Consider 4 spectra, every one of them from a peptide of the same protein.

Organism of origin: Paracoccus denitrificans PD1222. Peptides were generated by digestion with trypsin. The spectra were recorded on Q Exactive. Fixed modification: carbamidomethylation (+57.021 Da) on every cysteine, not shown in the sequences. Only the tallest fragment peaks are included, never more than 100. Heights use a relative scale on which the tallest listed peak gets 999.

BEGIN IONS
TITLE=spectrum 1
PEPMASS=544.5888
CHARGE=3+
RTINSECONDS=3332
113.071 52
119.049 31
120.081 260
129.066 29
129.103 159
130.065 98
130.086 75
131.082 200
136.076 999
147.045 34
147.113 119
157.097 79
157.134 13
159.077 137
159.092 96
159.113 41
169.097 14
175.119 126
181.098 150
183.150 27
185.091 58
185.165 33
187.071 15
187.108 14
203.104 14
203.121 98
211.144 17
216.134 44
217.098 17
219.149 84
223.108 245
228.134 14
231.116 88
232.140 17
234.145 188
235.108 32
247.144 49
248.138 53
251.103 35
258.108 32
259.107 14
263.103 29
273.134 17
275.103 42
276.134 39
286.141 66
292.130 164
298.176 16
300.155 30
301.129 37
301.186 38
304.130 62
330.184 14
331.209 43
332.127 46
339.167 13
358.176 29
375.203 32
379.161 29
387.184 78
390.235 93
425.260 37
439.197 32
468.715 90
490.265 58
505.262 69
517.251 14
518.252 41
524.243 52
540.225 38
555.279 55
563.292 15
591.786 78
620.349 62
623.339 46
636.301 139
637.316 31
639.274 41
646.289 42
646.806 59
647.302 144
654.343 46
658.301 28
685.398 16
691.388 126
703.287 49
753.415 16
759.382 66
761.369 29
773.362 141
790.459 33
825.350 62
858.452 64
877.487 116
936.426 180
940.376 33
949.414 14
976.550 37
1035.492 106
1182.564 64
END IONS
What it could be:
#1 ASYQFVYHMDGVSK | secure
Fragment matches: {"147.113": "y1", "234.145": "y2", "390.235": "y4", "505.262": "y5", "636.301": "y6", "773.362": "y7", "387.184": "y7^2+", "936.426": "y8", "468.715": "y8^2+", "1035.492": "y9", "518.252": "y9^2+", "1182.564": "y10", "591.786": "y10^2+", "159.077": "b2", "129.103": "y1-H2O", "130.086": "y1-NH3", "216.134": "y2-H2O", "187.108": "y4-NH3^2+", "646.806": "y11-H2O^2+", "647.302": "y11-NH3^2+", "304.130": "b3-H2O", "131.082": "a2", "157.097": "int GV", "219.149": "int FV-CO", "223.108": "int SY-CO", "247.144": "int FV", "248.138": "int QF-CO", "251.103": "int SY", "273.134": "int YH-CO", "276.134": "int QF", "292.130": "int YQ", "301.129": "int YH", "375.203": "int QFV", "379.161": "int SYQ", "439.197": "int YQF", "120.081": "imm. F", "136.076": "imm. Y"}
Probable second peptide in the scan: SPIAGEVVSVAYRPGK/3 at m/z 543.97, with b2 185.091, b3 298.176, y3 301.186, b6 555.279, y5 620.349, b7 654.343, y6 691.388, b8 753.415, y7 790.459, y8 877.487

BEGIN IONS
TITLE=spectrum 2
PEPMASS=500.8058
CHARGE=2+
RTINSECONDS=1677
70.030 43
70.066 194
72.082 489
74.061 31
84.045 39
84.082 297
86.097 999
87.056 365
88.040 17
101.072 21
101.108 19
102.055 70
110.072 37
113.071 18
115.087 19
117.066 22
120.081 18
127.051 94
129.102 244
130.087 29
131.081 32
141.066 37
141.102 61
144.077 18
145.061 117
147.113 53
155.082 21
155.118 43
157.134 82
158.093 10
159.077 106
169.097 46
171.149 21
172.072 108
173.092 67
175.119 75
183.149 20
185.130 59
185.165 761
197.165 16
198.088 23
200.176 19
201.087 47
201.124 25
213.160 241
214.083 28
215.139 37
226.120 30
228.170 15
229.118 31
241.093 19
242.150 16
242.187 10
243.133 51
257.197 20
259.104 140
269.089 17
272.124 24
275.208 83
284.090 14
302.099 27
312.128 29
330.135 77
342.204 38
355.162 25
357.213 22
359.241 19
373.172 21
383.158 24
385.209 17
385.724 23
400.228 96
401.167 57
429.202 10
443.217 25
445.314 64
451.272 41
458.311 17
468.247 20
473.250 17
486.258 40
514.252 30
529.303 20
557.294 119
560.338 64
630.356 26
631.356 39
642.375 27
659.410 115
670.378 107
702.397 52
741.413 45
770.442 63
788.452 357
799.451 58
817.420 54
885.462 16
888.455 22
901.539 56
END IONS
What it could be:
#1 VIEVDGLKK | secure
Fragment matches: {"147.113": "y1", "275.208": "y2", "445.314": "y4", "560.338": "y5", "659.410": "y6", "788.452": "y7", "901.539": "y8", "451.272": "y8^2+", "213.160": "b2", "342.204": "b3", "129.102": "y1-H2O", "130.087": "y1-NH3", "257.197": "y2-H2O", "770.442": "y7-H2O", "385.724": "y7-H2O^2+", "185.165": "a2", "201.124": "int EV-CO", "215.139": "int IE-CO", "229.118": "int EV", "242.187": "int LK", "243.133": "int IE", "272.124": "int VDG", "385.209": "int VDGL", "401.167": "int EVDG", "72.082": "imm. V", "84.045": "imm. E-H2O", "84.082": "imm. K-NH3", "86.097": "imm. L/I", "88.040": "imm. D", "101.108": "imm. K", "102.055": "imm. E"}

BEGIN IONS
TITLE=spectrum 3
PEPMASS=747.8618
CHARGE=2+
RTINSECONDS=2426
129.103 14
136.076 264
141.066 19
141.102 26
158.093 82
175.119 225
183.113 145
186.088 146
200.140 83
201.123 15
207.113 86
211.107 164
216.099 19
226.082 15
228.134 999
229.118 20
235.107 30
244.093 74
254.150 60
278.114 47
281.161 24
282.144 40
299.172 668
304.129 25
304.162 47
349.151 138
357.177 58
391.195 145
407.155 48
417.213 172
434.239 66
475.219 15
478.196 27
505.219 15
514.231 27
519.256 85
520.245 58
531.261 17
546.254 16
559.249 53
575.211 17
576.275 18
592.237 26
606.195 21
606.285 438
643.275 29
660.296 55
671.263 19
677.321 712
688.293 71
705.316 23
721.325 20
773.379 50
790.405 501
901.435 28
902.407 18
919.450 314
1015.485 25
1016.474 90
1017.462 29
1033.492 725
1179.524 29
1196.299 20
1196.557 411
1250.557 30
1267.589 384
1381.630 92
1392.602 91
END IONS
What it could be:
#1 INAYNELASQSER | secure
Fragment matches: {"175.119": "y1", "304.162": "y2", "391.195": "y3", "519.256": "y4", "606.285": "y5", "677.321": "y6", "790.405": "y7", "919.450": "y8", "1033.492": "y9", "1196.557": "y10", "1267.589": "y11", "1381.630": "y12", "228.134": "b2", "299.172": "b3", "576.275": "b5", "705.316": "b6", "158.093": "y1-NH3", "660.296": "y6-NH3", "773.379": "y7-NH3", "901.435": "y8-H2O", "1015.485": "y9-H2O", "1016.474": "y9-NH3", "1179.524": "y10-NH3", "1250.557": "y11-NH3", "211.107": "b2-NH3", "281.161": "b3-H2O", "282.144": "b3-NH3", "559.249": "b5-NH3", "688.293": "b6-NH3", "200.140": "a2", "186.088": "int NA", "207.113": "int AY-CO", "216.099": "int SQ", "226.082": "int NE-H2O", "235.107": "int AY", "244.093": "int NE", "278.114": "int YN", "349.151": "int NAY", "357.177": "int NEL", "407.155": "int YNE", "478.196": "int AYNE", "136.076": "imm. Y"}

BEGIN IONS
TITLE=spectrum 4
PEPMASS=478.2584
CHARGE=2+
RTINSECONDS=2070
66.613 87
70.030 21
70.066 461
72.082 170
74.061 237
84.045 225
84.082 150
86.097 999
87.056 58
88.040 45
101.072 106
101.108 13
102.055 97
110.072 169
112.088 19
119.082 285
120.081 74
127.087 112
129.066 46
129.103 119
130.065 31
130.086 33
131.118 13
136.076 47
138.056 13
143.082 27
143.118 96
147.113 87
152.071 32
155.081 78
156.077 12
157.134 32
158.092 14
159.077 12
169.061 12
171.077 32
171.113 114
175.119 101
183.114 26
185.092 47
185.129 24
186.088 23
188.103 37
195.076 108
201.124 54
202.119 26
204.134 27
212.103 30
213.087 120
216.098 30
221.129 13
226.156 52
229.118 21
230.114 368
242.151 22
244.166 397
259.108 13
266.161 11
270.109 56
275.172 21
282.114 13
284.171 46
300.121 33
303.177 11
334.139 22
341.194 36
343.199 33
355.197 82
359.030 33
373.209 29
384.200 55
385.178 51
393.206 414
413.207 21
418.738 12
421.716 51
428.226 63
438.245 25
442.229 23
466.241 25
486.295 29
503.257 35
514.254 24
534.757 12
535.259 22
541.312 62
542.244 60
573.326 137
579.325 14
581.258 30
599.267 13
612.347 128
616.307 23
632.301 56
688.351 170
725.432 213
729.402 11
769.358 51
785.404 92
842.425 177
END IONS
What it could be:
#1 LGPDSIEPK | secure
Fragment matches: {"147.113": "y1", "244.166": "y2", "373.209": "y3", "486.295": "y4", "573.326": "y5", "688.351": "y6", "785.404": "y7", "393.206": "y7^2+", "842.425": "y8", "421.716": "y8^2+", "171.113": "b2", "129.103": "y1-H2O", "130.086": "y1-NH3", "226.156": "y2-H2O", "355.197": "y3-H2O", "384.200": "y7-H2O^2+", "413.207": "y8-NH3^2+", "143.118": "a2", "127.087": "int GP-CO", "155.081": "int GP", "183.114": "int SI-H2O", "185.092": "int PD-CO", "201.124": "int SI", "213.087": "int PD", "270.109": "int GPD", "300.121": "int PDS", "542.244": "int PDSIE", "70.066": "imm. P", "84.045": "imm. E-H2O", "84.082": "imm. K-NH3", "86.097": "imm. L/I", "88.040": "imm. D", "101.108": "imm. K", "102.055": "imm. E"}
Probable second peptide in the scan: NTFDAIHEEAAGR/3 at m/z 477.56, with y1 175.119, b2 216.098, y3 303.177, y5 503.257, y6 632.301, y7 769.358

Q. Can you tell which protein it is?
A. Energy-dependent translational throttle protein EttA (ettA, A1B3K6).

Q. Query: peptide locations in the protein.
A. ASYQFVYHMDGVSK (2-15), INAYNELASQSER (287-299), VIEVDGLKK (319-327), LGPDSIEPK (534-542).

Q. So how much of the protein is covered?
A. 45/551 residues (8%).